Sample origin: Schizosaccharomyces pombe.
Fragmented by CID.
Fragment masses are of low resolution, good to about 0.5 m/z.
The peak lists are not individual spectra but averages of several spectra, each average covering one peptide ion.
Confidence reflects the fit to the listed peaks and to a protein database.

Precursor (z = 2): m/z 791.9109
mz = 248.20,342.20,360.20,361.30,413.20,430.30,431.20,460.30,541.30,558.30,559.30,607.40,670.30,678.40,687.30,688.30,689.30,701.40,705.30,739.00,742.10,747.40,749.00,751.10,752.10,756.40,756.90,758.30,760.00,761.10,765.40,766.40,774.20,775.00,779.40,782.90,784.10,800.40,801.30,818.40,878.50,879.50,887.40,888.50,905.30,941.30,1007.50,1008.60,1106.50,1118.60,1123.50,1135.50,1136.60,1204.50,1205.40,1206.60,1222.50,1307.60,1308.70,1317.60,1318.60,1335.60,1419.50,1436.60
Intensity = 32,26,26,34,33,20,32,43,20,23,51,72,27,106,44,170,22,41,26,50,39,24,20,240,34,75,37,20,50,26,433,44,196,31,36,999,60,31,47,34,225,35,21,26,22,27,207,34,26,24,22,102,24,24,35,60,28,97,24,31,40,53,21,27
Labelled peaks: 361.30 is y3 +LTK | 460.30 is y4 +V | 607.40 is y5 +M[Oxidation] | 678.40 is y6 +A | 765.40 is y7 +S | 878.50 is y8 +I | 1007.50 is y9 +E | 1135.50 is y10 +Q | 1206.60 is y11 +A | 1307.60 is y12 +T | 705.30 is b6 | 818.40 is b7 +I | 905.30 is b8 +S | 1123.50 is b10 +AM[Oxidation] | 1222.50 is b11 +V | 1335.60 is b12 +L | 1436.60 is b13 +T | 747.40 is y7-H2O | 1118.60 is y10-NH3 | 360.20 is b3-NH3 | 430.30 is b4-H2O | 431.20 is b4-NH3 | 558.30 is b5-H2O | 687.30 is b6-H2O | 688.30 is b6-NH3 | 800.40 is b7-H2O | 801.30 is b7-NH3 | 887.40 is b8-H2O | 1106.50 is b10-NH3 | 1204.50 is b11-H2O | 1317.60 is b12-H2O | 1318.60 is b12-NH3 | 782.90 is precursor-H2O^2+ | 689.30 is b6-NH3 iso1 | 766.40 is y7 iso1 | 879.50 is y8 iso1 | 1008.60 is y9 iso1 | 1136.60 is y10 iso1 | 1308.70 is y12 iso1
Likeliest peptide: QFTAQEISAM[Oxidation]VLTK
Certainty: 0.99
Modifications: oxidation on M10 | Formula: C69H115N17O23S | Theoretical neutral mass: 1581.8072 Da | Source protein: Ribosome-associated molecular chaperone sks2 (sks2, Q10284) | Position in protein: 115-128 | Species: Schizosaccharomyces pombe | Residues the ladder does not order: Q1-F2